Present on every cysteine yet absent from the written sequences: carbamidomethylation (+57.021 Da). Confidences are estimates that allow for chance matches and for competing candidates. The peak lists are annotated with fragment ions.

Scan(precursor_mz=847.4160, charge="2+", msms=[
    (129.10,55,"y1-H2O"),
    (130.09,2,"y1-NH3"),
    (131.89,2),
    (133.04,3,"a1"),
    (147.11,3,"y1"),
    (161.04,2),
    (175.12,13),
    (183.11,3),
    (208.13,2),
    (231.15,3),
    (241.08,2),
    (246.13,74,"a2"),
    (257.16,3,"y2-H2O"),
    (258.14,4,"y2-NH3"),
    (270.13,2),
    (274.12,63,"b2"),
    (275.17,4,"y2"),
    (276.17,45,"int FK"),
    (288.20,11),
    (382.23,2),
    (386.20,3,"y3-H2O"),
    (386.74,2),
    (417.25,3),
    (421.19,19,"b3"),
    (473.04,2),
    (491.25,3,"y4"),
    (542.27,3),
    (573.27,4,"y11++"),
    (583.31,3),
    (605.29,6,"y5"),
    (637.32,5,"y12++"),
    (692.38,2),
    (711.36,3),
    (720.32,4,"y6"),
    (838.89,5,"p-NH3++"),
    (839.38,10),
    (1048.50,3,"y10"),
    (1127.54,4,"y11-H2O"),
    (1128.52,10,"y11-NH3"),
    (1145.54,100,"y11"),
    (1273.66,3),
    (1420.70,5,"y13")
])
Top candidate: CIFKPGASLDNSEQK
P(correct): 99%
PTMs: only the fixed ones | Calculated monoisotopic mass: 1692.8141 Da | Mass error: +2.0 ppm | Explained intensity: 85% | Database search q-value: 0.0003 | Observed mass: 1692.817 Da | Order not fixed by the main ion series: C1-I2, G6-L9, S12-E13

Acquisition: Derived from Nematostella vectensis. Proteins were proteolysed with trypsin. Mass spectrometer: Q Exactive. Processing: isotope clusters collapsed and converted to charge 1; other peaks left as measured.